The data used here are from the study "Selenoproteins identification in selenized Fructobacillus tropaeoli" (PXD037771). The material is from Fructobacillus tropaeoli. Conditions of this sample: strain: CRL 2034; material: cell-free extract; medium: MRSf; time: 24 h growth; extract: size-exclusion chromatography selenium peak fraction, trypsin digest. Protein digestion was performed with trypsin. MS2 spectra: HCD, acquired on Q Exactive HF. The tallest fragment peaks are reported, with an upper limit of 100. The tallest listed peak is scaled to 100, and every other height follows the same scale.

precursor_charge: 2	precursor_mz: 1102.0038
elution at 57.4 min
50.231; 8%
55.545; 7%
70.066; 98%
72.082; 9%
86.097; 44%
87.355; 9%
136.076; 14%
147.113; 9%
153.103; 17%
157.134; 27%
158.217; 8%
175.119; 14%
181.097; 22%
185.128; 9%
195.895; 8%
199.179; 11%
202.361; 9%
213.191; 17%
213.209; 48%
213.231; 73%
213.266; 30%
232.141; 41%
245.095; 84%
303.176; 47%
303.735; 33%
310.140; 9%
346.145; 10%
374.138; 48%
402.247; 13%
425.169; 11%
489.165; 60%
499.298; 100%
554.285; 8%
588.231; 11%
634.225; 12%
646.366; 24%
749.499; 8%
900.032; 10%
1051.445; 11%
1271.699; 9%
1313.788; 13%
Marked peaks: 499.298 is y5+, 70.066 is imm P, 245.095 is internal PM(ox), 489.165 is internal PM(ox)ED, 374.138 is internal PM(ox)E, 303.176 is y3+, 86.097 is imm L/I, 232.141 is y2+, 157.134 is a2+, 646.366 is y6+, 136.076 is imm Y, 175.119 is y1+, 402.247 is y4+, 72.082 is imm V, 185.128 is b2+
Call: ALPM(ox)EDYLNYDSEFPVAGR
P(correct): 0.70
Not ruled out: SLPMEDYLNYDSEFPVAGR - 0.20
More than one peptide fits the precursor and some of the fragments.
Neutral mass: 2201.993 Da